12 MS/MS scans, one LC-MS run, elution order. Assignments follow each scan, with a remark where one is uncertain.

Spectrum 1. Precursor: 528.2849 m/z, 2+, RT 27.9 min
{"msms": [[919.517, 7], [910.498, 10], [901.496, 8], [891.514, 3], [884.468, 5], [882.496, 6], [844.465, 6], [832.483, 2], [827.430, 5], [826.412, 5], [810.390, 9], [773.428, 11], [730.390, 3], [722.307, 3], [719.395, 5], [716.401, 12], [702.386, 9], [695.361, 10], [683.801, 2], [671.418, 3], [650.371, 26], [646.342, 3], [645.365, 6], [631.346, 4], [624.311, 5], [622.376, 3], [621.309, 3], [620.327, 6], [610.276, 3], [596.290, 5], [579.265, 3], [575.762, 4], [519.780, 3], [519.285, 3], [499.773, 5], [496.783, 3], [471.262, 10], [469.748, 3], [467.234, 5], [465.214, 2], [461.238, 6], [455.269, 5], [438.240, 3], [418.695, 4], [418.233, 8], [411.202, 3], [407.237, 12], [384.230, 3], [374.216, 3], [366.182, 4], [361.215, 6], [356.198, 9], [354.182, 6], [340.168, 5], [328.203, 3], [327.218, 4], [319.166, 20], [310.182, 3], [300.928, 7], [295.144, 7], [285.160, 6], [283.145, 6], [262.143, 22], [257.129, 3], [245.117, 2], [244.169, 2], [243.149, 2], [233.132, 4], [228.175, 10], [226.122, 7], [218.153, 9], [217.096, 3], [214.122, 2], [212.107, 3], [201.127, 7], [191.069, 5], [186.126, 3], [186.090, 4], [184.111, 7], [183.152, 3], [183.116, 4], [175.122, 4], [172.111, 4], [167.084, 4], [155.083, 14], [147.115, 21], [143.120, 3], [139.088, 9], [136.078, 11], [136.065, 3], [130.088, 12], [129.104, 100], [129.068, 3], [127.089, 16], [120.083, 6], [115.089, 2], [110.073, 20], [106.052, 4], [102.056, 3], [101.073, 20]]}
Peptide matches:
1) (cam)-GPQAANVVKD, probability 15%
2) GPQAANVVKD(cam), probability 10%
Matched peaks under the best match: 101.073 is imm Q, 184.111 is a2, 212.107 is b2, 245.117 is y2-NH3, 262.143 is y2, 340.168 is b3, 361.215 is y3, 411.202 is b4, 465.214 is b5-NH3, 471.262 is y9^2, 519.285 is precursor-H2O^2, 519.780 is precursor-NH3^2, 579.265 is b6-NH3, 596.290 is b6, 645.365 is y6, 695.361 is b7, 716.401 is y7, 827.430 is y8-NH3, 844.465 is y8

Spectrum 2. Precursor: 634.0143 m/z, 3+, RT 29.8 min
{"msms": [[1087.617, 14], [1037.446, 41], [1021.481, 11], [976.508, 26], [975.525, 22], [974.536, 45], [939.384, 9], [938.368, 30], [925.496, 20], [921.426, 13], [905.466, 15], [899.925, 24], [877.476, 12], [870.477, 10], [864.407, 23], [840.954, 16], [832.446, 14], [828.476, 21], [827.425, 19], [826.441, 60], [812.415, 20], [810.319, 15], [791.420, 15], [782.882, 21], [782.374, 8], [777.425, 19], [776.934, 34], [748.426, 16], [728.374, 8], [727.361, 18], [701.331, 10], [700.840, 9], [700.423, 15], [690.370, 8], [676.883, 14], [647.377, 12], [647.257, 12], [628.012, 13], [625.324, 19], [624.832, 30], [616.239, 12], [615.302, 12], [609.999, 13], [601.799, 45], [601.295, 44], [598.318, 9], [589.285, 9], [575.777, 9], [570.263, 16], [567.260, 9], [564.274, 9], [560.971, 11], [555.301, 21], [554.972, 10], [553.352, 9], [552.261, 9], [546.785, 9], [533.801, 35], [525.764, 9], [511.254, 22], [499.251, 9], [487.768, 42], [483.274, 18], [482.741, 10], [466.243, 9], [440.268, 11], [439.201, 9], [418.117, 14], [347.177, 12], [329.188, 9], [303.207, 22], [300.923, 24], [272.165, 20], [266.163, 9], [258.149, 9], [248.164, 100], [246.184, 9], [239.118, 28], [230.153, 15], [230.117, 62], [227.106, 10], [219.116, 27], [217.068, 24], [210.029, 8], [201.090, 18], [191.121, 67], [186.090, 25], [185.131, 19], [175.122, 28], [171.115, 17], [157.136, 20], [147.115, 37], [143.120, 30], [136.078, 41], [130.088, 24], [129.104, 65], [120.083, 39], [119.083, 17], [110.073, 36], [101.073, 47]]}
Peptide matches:
1) AFQAEHKLPETGKVDTK selected as M+1, probability 99%
Matched peaks: 101.073 is imm Q, 110.073 is imm H, 120.083 is imm F, 129.104 is y1-H2O, 130.088 is y1-NH3, 147.115 is y1, 191.121 is a2, 219.116 is b2, 230.153 is y2-H2O, 248.164 is y2, 347.177 is b3, 487.768 is y9^2, 609.999 is y16^3, 628.012 is precursor-NH3^3, 647.377 is y6, 676.883 is y12^2, 748.426 is y7, 776.934 is y14^2, 812.415 is b7, 826.441 is b15^2, 832.446 is y15-NH3^2, 840.954 is y15^2, 877.476 is y8, 925.496 is b8, 974.536 is y9, 1087.617 is y10

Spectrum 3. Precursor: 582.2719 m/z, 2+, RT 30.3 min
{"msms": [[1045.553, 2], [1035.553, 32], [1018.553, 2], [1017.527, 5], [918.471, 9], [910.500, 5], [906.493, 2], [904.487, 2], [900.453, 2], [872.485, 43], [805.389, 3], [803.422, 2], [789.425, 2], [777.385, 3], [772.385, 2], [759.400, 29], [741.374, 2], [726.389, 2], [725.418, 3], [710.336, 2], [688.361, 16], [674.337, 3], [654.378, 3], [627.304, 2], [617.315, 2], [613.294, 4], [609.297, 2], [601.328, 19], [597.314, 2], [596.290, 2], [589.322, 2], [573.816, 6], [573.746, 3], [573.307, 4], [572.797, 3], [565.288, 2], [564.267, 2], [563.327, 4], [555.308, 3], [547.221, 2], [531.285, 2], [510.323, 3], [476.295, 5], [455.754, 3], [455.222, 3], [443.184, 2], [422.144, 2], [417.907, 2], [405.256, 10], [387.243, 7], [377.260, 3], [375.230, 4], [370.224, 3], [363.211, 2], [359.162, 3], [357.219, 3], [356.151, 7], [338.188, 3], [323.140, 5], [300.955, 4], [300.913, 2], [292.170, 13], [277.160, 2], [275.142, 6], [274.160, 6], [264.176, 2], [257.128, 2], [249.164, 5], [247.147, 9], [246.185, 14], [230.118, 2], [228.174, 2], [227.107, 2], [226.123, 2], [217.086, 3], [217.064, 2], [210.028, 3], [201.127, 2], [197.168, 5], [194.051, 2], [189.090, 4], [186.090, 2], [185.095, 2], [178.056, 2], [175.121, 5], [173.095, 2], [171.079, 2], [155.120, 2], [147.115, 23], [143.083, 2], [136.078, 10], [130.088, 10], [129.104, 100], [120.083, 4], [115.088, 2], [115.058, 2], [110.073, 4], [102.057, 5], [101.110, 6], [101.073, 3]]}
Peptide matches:
1) RIESMGMDD(-h2o)K, probability 35%
Matched peaks: 101.110 is imm K, 102.057 is imm E, 129.104 is y1-H2O, 130.088 is y1-NH3, 147.115 is y1, 226.123 is y2-H2O, 227.107 is y2-NH3, 359.162 is y3, 547.221 is y5, 573.746 is precursor-NH3^2, 589.322 is a5, 617.315 is b5, 674.337 is b6, 777.385 is a7, 805.389 is b7

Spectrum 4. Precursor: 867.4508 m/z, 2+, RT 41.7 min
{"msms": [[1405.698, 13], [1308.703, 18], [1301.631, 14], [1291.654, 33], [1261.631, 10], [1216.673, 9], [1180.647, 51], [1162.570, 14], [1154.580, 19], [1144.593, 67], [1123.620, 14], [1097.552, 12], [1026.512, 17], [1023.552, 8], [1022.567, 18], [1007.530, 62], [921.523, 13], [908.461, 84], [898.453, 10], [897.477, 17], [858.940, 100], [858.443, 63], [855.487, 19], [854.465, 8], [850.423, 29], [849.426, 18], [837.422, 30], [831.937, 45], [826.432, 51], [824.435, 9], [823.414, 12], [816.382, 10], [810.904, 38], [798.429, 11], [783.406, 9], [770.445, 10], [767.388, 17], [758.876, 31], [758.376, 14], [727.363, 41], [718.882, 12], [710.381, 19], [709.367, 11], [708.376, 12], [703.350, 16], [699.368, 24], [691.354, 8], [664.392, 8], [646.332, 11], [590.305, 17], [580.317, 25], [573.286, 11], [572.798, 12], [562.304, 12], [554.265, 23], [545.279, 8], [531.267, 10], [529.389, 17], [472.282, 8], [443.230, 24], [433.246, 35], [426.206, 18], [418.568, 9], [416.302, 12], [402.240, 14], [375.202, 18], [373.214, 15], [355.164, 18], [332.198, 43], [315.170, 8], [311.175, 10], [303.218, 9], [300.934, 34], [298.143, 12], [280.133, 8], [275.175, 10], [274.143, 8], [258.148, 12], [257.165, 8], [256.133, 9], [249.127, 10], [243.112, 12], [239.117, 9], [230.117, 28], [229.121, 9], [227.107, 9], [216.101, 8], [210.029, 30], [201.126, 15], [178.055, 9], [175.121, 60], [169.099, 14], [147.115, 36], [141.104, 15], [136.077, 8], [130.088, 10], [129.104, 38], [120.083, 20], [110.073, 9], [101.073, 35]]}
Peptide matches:
1) LSQNFHVAEQFTGQK, probability 99%
Matched peaks: 101.073 is imm Q, 110.073 is imm H, 120.083 is imm F, 129.104 is y1-H2O, 130.088 is y1-NH3, 147.115 is y1, 201.126 is b2, 216.101 is internal-SQ, 243.112 is internal-QN, 249.127 is internal-FT, 257.165 is y2-H2O, 258.148 is y2-NH3, 275.175 is y2, 311.175 is b3-H2O, 315.170 is y3-NH3, 332.198 is y3, 426.206 is b4-NH3, 433.246 is y4, 443.230 is b4, 562.304 is y5-H2O, 572.798 is y10^2, 580.317 is y5, 590.305 is b5, 646.332 is y11^2, 691.354 is y6-NH3, 699.368 is a6, 703.350 is y12^2, 708.376 is y6, 727.363 is b6, 758.376 is y13-H2O^2, 758.876 is y13-NH3^2, 767.388 is y13^2, 810.904 is y14^2, 826.432 is b7, 837.422 is y7, 858.443 is precursor-H2O^2, 858.940 is precursor-NH3^2, 897.477 is b8, 908.461 is y8, 1007.530 is y9, 1026.512 is b9, 1144.593 is y10, 1154.580 is b10, 1291.654 is y11, 1301.631 is b11, 1405.698 is y12

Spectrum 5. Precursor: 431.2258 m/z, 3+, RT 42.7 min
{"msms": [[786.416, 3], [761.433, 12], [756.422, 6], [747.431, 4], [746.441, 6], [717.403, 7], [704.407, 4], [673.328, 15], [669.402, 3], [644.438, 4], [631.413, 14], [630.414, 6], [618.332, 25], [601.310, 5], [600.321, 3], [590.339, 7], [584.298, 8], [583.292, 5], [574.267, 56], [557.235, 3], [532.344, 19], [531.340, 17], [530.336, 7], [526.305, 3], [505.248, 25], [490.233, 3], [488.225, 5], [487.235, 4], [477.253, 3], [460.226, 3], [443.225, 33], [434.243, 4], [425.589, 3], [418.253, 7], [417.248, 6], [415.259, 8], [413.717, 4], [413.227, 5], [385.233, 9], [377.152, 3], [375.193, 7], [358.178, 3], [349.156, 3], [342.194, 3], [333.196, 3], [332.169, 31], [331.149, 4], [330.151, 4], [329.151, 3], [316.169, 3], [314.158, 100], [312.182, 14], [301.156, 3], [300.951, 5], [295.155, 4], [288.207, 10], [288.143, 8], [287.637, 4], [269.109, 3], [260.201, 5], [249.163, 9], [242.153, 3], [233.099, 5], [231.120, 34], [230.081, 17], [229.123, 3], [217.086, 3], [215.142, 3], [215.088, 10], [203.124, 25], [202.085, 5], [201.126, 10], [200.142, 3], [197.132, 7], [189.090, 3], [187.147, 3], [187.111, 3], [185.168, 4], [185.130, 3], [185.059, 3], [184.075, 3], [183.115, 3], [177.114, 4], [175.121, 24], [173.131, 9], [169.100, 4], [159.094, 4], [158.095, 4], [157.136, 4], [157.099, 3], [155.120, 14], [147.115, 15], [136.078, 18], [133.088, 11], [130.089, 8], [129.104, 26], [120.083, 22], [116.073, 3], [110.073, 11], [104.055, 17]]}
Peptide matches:
1) KGDGFLVMMHR selected as M+1, probability 99%
Matched peaks: 104.055 is imm M, 110.073 is imm H, 120.083 is imm F, 158.095 is y1-NH3, 169.100 is b2-NH3, 175.121 is y1, 230.081 is internal-GDG, 287.637 is y4^2, 295.155 is y2-NH3, 301.156 is b3, 312.182 is y2, 358.178 is b4, 377.152 is internal-GDGF, 443.225 is y3, 477.253 is a5, 487.235 is b5-H2O, 488.225 is b5-NH3, 505.248 is b5, 557.235 is y4-NH3, 574.267 is y4, 590.339 is a6, 600.321 is b6-H2O, 601.310 is b6-NH3, 618.332 is b6, 717.403 is b7, 786.416 is y6

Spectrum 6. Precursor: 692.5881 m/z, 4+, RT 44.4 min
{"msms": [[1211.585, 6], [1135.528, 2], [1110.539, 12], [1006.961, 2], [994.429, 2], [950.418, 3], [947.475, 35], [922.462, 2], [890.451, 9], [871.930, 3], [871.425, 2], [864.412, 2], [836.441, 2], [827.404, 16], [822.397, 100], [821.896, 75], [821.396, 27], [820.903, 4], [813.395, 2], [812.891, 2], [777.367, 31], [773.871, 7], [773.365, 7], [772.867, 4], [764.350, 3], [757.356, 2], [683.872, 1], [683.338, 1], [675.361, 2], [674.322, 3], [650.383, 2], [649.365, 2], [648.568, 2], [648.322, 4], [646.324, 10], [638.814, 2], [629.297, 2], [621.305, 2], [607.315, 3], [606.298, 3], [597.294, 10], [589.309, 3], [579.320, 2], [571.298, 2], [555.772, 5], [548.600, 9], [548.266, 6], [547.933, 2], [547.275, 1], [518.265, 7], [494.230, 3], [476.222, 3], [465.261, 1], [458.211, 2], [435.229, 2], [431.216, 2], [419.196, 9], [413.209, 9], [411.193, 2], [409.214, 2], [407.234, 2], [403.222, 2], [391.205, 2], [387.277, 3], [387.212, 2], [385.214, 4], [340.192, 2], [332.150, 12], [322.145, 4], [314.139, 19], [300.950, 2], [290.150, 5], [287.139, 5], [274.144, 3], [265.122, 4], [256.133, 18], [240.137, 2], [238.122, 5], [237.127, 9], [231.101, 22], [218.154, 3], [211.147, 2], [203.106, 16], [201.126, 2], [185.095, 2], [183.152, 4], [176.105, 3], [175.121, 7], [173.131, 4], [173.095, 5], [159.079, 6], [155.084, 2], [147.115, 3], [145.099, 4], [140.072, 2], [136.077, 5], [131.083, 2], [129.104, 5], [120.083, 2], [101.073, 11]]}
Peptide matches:
1) TGQPIEKIEQDTDRDNFMTAEEAK selected as M+1, probability 90%
Matched peaks: 101.073 is imm Q, 120.083 is imm F, 129.104 is y1-H2O, 131.083 is a2, 147.115 is y1, 159.079 is b2, 201.126 is y2-NH3, 218.154 is y2, 274.144 is y5^2, 287.139 is b3, 476.222 is y12^3, 547.275 is y5, 648.322 is y6, 757.356 is y19^3, 764.350 is y13^2, 827.404 is y21^3, 950.418 is y16^2, 1006.961 is y17^2, 1110.539 is b19^2, 1135.528 is y19^2

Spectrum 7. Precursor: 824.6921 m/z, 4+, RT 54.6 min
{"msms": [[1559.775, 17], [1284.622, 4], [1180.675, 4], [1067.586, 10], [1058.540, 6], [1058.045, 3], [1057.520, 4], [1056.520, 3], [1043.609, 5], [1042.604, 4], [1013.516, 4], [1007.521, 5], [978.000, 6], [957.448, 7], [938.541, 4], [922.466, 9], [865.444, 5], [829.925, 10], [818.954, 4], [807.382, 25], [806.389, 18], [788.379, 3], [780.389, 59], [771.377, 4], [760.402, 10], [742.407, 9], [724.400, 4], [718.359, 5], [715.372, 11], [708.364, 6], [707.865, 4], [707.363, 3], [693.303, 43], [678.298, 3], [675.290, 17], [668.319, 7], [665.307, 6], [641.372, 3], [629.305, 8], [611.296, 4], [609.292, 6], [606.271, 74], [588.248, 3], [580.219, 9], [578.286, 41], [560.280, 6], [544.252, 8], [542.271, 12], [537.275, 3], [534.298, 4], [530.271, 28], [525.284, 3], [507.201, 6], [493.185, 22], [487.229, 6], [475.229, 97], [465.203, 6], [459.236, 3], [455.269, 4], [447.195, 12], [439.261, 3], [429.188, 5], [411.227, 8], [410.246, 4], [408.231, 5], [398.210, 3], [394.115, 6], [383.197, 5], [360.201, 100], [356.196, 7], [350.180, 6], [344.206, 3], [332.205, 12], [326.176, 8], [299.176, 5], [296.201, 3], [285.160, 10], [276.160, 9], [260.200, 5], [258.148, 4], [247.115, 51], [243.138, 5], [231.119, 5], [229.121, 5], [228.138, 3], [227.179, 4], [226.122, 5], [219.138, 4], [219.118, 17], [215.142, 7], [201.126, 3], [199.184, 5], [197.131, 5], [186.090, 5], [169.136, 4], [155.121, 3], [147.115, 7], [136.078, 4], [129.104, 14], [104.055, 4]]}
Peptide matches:
1) VKTAGPSTPVEITGLNAVPQAGDHFVVFADEK selected as M+1, probability 90%
Matched peaks: 129.104 is y1-H2O, 147.115 is y1, 258.148 is y2-H2O, 276.160 is y2, 534.298 is b11^2, 609.292 is y5, 641.372 is b7, 708.364 is y6, 771.377 is y14-H2O^2, 780.389 is y14^2, 818.954 is b17^2, 829.925 is y15^2, 865.444 is y16^2, 922.466 is y17^2, 938.541 is b10, 1007.521 is y19^2, 1058.045 is y20^2, 1058.540 is y20^2 13C, 1067.586 is b11, 1180.675 is b12, 1559.775 is y14

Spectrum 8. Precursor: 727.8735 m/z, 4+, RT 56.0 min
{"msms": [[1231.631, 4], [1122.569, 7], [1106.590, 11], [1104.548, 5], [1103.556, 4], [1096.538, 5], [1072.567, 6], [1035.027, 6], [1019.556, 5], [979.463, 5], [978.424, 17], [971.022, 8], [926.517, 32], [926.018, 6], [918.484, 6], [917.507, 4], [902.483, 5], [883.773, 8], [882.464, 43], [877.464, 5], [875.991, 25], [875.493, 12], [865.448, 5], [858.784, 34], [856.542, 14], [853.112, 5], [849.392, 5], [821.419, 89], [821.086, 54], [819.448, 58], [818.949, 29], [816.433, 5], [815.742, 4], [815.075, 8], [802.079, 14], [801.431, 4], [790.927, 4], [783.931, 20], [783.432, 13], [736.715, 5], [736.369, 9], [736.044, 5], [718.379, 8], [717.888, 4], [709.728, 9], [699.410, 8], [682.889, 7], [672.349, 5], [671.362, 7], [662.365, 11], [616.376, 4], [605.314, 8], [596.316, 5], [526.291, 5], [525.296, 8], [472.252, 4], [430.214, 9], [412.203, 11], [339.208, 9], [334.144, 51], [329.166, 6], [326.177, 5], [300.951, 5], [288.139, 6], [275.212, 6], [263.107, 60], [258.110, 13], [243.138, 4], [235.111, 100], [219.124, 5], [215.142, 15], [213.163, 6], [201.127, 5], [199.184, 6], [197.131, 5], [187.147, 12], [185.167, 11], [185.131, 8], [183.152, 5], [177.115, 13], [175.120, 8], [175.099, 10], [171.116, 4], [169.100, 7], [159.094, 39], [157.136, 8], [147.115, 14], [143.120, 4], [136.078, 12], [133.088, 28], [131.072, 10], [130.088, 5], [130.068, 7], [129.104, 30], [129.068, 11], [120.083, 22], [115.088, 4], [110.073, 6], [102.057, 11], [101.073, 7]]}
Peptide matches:
1) DFALGPTHEEMVTDLLRDDINSYKK selected as M+1, probability 90%
Matched peaks: 102.057 is imm E, 110.073 is imm H, 120.083 is imm F, 129.104 is y1-H2O, 130.088 is y1-NH3, 136.078 is imm Y, 147.115 is y1, 235.111 is a2, 263.107 is b2, 275.212 is y2, 334.144 is b3, 339.208 is internal-ALGP, 682.889 is y11^2, 736.044 is y18^3, 790.927 is y13^2, 802.079 is y20^3, 821.086 is y21^3, 821.419 is y21^3 13C, 858.784 is y22^3, 882.464 is y23^3, 1035.027 is y17^2, 1103.556 is y18^2

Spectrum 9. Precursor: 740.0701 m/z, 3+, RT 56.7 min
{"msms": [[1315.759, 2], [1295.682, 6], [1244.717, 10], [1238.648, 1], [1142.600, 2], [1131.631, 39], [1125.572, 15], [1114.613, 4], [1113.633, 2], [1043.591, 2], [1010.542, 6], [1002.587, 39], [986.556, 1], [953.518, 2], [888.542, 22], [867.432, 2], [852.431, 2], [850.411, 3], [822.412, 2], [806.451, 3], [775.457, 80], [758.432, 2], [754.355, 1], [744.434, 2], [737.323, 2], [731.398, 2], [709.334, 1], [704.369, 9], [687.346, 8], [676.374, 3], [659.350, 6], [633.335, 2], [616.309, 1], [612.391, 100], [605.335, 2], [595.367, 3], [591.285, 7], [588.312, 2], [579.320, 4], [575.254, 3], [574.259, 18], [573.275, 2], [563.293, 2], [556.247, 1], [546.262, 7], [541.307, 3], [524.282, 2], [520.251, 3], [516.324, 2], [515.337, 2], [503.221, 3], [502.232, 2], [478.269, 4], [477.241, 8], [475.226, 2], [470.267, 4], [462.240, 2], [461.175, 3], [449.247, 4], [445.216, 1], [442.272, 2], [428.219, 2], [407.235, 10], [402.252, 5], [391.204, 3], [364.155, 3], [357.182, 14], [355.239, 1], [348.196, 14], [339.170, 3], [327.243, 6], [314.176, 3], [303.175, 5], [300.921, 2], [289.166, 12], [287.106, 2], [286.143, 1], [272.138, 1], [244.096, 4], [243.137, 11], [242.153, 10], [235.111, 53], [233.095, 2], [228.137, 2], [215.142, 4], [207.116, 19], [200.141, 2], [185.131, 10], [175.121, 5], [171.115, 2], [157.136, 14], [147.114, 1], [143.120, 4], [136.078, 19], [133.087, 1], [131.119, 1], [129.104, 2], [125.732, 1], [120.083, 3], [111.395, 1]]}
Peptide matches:
1) LC(cam)DNVALLFQGEIVESGKPK selected as M+1, probability 30%
Matched peaks: 120.083 is imm F, 129.104 is y1-H2O, 147.114 is y1, 215.142 is y4^2, 314.176 is y6-H2O^2, 355.239 is y3-NH3, 516.324 is y5, 744.434 is y7, 986.556 is y9, 1043.591 is y10

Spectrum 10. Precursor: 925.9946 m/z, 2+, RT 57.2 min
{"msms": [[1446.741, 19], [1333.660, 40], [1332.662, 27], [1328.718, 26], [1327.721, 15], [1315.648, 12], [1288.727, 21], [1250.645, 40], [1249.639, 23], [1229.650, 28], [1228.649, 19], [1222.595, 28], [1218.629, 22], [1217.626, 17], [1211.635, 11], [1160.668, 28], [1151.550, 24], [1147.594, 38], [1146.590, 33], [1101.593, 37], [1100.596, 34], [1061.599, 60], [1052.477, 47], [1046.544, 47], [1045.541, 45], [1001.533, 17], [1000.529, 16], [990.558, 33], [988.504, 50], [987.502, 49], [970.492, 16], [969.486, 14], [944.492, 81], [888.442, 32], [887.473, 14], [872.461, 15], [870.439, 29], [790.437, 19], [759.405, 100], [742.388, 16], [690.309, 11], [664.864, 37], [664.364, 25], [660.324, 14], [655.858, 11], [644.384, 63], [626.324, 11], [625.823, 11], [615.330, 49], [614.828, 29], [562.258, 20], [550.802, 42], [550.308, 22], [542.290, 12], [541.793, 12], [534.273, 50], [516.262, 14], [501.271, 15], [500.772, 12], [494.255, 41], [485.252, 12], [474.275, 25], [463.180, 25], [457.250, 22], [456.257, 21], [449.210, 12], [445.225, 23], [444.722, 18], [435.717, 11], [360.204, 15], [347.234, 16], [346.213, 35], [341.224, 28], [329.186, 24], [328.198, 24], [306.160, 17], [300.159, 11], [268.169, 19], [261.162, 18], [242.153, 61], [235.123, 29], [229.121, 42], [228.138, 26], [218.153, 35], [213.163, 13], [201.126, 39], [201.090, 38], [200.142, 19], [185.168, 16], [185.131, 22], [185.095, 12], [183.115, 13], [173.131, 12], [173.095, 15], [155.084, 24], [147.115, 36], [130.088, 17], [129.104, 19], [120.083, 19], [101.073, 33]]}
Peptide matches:
1) AEFDVQVASLTNDITVK selected as M+1, probability 90%
Matched peaks: 101.073 is imm Q, 120.083 is imm F, 129.104 is y1-H2O, 130.088 is y1-NH3, 147.115 is y1, 173.095 is a2, 201.090 is b2, 347.234 is y3, 562.258 is b5, 790.437 is y7, 990.558 is y9, 1061.599 is y10, 1160.668 is y11, 1288.727 is y12

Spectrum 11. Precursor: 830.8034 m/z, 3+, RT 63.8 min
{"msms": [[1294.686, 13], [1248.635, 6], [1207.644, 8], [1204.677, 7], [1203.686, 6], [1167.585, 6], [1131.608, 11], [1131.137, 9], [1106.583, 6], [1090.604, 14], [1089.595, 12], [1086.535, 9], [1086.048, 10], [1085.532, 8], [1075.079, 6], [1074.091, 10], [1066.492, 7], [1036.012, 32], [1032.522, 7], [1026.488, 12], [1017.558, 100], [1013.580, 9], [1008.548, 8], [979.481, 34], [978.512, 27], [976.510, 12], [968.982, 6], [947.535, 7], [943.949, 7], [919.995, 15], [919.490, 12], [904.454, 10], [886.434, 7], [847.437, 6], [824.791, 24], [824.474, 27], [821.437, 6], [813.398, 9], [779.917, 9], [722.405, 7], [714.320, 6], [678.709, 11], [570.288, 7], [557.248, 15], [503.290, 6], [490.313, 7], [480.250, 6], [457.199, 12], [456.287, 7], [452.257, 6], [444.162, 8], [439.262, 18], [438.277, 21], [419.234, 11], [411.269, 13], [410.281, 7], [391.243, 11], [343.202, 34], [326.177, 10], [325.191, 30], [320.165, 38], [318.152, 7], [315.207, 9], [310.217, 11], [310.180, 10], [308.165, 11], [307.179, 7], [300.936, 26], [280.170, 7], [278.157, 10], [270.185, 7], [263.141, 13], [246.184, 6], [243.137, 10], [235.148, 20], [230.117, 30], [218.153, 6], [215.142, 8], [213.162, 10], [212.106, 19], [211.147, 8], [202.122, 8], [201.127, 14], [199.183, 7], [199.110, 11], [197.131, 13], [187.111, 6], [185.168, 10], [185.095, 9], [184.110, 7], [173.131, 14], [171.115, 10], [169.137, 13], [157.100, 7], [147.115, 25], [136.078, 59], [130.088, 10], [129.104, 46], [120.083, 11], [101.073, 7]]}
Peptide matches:
1) QTIIPVLETSLSTKPFEDVLMK selected as M+1, probability 50%
2) QTLIPVLETSLSTKPFEDVLMK selected as M+1, probability 50%
Matched peaks under the best match: 101.073 is a1, 120.083 is imm F, 129.104 is y1-H2O, 130.088 is y1-NH3, 147.115 is y1, 202.122 is a2, 212.106 is b2-H2O, 230.117 is b2, 278.157 is y2, 310.217 is internal-IPV, 315.207 is a3, 325.191 is b3-H2O, 326.177 is b3-NH3, 343.202 is b3, 391.243 is y3, 438.277 is b4-H2O, 439.262 is b4-NH3, 456.287 is b4, 490.313 is y4, 824.474 is precursor-H2O^3, 824.791 is precursor-NH3^3, 919.490 is y16^2, 919.995 is y16^2 13C, 978.512 is y8, 1008.548 is y18-H2O^2, 1017.558 is y18^2, 1074.091 is y19^2, 1207.644 is y10, 1294.686 is y11

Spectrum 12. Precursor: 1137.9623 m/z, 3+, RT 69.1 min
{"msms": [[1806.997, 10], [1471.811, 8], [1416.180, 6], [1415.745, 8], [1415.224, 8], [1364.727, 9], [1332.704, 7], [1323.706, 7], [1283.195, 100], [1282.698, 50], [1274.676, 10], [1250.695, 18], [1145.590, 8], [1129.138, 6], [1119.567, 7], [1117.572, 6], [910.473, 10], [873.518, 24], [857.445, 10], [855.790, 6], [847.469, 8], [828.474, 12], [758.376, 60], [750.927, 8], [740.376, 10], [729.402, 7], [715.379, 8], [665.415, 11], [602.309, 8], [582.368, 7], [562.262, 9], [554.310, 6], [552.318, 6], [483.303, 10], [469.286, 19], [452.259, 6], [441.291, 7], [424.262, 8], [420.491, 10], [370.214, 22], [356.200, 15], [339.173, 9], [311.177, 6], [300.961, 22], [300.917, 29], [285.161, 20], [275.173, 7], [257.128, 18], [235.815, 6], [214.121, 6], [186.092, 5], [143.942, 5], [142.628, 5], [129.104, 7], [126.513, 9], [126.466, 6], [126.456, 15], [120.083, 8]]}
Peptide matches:
1) VNAALLTYPPLM(ox)VADILLYHTNIVPVGDDQK selected as M+2, probability 70%
2) VNAALLTYPPLM(ox)VADILLYHTN(deam)IVPVGDDQK selected as M+1, probability 15%
Matched peaks under the best match: 129.104 is y1-H2O, 214.121 is b2, 257.128 is internal-NAA, 275.173 is y2, 285.161 is b3, 339.173 is b4-NH3, 356.200 is b4, 370.214 is internal-NAAL, 424.262 is internal-NIVP, 441.291 is a5, 452.259 is b5-NH3, 469.286 is b5, 554.310 is internal-PPLM(ox)V, 562.262 is y5, 582.368 is b6, 665.415 is b7-H2O, 740.376 is y7-H2O, 758.376 is y7, 828.474 is b8-H2O, 847.469 is y15-H2O^2, 857.445 is y8, 1250.695 is y23-CH4SO^2, 1282.698 is y23^2, 1283.195 is y23^2 13C, 1806.997 is y16-H2O

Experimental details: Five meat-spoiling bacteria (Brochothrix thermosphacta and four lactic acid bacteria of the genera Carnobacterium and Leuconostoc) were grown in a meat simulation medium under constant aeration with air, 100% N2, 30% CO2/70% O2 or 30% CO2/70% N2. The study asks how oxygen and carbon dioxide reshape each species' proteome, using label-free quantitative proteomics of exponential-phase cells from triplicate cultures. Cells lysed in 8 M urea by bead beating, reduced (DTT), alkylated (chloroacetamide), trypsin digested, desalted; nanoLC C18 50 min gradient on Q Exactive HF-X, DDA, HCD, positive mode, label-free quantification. Conditions of this sample: material: bacterial cells; medium: meat simulation medium; time: exponential growth phase. The proteins underwent trypsin digestion. Spectra were acquired by HCD fragmentation; the instrument was Q Exactive HF-X.